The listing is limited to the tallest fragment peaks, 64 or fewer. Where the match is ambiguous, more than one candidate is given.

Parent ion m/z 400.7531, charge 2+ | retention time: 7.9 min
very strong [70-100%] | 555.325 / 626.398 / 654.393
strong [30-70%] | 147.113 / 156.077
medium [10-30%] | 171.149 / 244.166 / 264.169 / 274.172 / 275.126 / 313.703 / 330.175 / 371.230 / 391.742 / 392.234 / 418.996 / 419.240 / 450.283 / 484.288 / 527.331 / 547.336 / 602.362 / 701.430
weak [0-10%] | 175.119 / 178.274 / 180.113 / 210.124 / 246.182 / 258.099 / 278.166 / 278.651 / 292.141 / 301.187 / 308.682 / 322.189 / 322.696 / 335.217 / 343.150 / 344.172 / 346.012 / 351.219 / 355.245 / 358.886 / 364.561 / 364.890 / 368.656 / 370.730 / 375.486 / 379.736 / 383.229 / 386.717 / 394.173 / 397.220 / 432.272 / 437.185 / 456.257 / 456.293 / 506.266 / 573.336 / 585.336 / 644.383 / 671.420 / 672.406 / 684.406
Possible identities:
  VVREAVK, probability 99%
Share of listed intensity explained: 53%
Taxon: Homo sapiens
Precursor neutral mass: 799.492 Da
Stretches of unproven order: none
Peak assignments: y1 147.113 | a2 171.149 | y2 246.182 | b5^2 278.166 | y6^2 351.219 | b3 355.245 | int VREA 456.257 | a4 456.293 | b4 484.288 | a5 527.331 | b5 555.325 | y5-NH3 585.336 | y5 602.362 | a6 626.398 | b6 654.393 | y6-NH3 684.406 | y6 701.430

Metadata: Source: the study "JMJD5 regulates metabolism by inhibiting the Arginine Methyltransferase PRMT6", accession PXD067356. Species listed for the study: Homo sapiens and Mus musculus. Experimental condition: genotype: JMJD5 catalytically dead mutant. For digestion, trypsin was used. The mass spectrometer used was Orbitrap Fusion Lumos, with HCD as the fragmentation method.